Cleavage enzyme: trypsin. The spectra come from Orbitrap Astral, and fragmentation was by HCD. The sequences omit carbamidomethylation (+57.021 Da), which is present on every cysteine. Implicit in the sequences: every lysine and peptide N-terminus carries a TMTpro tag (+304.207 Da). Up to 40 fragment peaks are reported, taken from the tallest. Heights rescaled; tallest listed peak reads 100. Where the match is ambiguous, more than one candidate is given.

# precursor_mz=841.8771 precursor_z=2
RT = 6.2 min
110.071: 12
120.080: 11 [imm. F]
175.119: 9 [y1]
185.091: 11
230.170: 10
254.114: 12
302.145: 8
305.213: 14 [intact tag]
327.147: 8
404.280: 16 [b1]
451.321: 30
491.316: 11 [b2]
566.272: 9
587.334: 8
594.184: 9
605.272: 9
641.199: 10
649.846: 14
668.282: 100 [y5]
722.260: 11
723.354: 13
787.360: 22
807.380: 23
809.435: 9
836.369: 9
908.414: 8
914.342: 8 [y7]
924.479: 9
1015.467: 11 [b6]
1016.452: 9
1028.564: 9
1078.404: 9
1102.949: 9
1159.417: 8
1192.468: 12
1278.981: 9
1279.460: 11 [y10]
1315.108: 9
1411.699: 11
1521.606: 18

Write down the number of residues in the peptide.
Length: 11 residues.

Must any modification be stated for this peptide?
No, none.

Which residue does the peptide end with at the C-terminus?
The residue is arginine (R).

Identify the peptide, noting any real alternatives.
VSYDMDGFCER (0.99)